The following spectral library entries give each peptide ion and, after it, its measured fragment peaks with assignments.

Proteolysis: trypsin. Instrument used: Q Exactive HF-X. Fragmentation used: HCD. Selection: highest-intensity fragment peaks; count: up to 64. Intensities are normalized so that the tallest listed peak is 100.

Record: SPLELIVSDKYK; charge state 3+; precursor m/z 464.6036
1. 120.082|20
2. 125.073|57
3. 129.104|46 y1-H2O
4. 130.088|26 y1-NH3
5. 136.078|11 Y immonium
6. 147.115|54 y1
7. 157.099|27 a2
8. 159.094|18
9. 183.152|10
10. 185.094|13 b2
11. 185.167|22
12. 187.147|8
13. 199.183|11
14. 211.146|7
15. 213.162|11
16. 215.142|16
17. 227.178|7
18. 243.137|18
19. 256.147|70
20. 260.200|13
21. 284.143|56
22. 298.179|6 b3
23. 299.168|7
24. 310.181|9 y2
25. 313.191|19
26. 320.673|7 y5++
27. 323.162|7
28. 331.238|13
29. 340.190|12 internal-PLE
30. 355.181|18
31. 356.180|8
32. 356.228|8
33. 370.207|7 y6++
34. 384.228|24
35. 427.223|17 b4
36. 435.592|17 y11+++
37. 438.279|7 y3
38. 453.276|17 internal-PLEL
39. 455.750|13
40. 459.300|11
41. 494.233|7 internal-SDKY
42. 512.314|6 a5
43. 540.309|31 b5
44. 553.304|8 y4
45. 566.363|8 internal-PLELI
46. 572.385|13
47. 573.387|17
48. 596.326|6
49. 597.331|8
50. 604.360|10 y10++
51. 640.338|53 y5
52. 643.422|79
53. 644.425|97
54. 653.393|12 b6
55. 657.328|10
56. 667.364|13
57. 668.368|20
58. 703.383|12
59. 714.463|16
60. 739.407|38 y6
61. 829.503|32
62. 830.506|100
63. 852.496|9 y7
64. 965.578|7 y8
Est. probability: 0.99

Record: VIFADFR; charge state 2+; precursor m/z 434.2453
1. 104.054|2
2. 120.082|20 F immonium
3. 129.104|3
4. 136.077|1
5. 147.115|1
6. 158.094|2 y1-NH3
7. 175.121|7 y1
8. 185.167|95 a2
9. 191.120|4 internal-FA-CO
10. 199.183|2
11. 207.115|1
12. 213.162|22 b2
13. 217.139|1
14. 219.115|5 internal-FA
15. 233.168|4 internal-IF-CO
16. 235.110|2 internal-DF-CO
17. 261.163|1 internal-IF
18. 263.106|1 internal-DF
19. 300.923|2
20. 305.160|3
21. 322.191|82 y2
22. 328.167|2 y5++
23. 334.144|4 internal-FAD
24. 418.021|1
25. 420.193|2 y3-NH3
26. 437.219|8 y3
27. 453.220|1
28. 508.258|14 y4
29. 519.276|2
30. 632.356|1
31. 638.298|3 y5-NH3
32. 655.328|100 y5
33. 768.413|9 y6
Est. probability: 0.99

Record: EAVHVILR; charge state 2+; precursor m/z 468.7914
1. 101.072|14
2. 110.073|43 H immonium
3. 115.052|14
4. 120.083|18
5. 129.104|50
6. 130.088|22
7. 132.078|76
8. 136.077|12
9. 143.120|77
10. 147.115|49
11. 173.094|15 a2
12. 175.121|33 y1
13. 185.131|18
14. 185.167|78
15. 186.090|26
16. 201.090|33 b2
17. 209.058|17
18. 213.163|47
19. 226.085|39
20. 234.148|30
21. 237.138|17
22. 242.190|27
23. 243.112|26
24. 254.153|13
25. 257.127|48
26. 266.080|11
27. 285.160|18
28. 288.207|11 y2
29. 294.185|93
30. 311.175|12
31. 319.215|92 y5++
32. 325.192|11 b6++
33. 328.203|12
34. 356.198|26
35. 368.750|22 y6++
36. 370.212|22
37. 371.221|13
38. 382.671|37
39. 401.292|42 y3
40. 402.722|16
41. 404.269|12 y7++
42. 405.219|32
43. 419.210|17 b4-H2O
44. 423.228|28
45. 424.265|20
46. 430.284|24
47. 434.203|11
48. 437.222|12 b4
49. 443.211|18
50. 451.227|19
51. 451.725|35
52. 452.216|11
53. 459.786|70 precursor-H2O++
54. 500.361|68 y4
55. 536.313|24
56. 545.311|16
57. 595.280|11
58. 637.432|56
59. 646.360|100
60. 666.355|24
61. 694.386|87
62. 736.490|12 y6
63. 759.446|17
64. 805.420|11
Est. probability: 0.99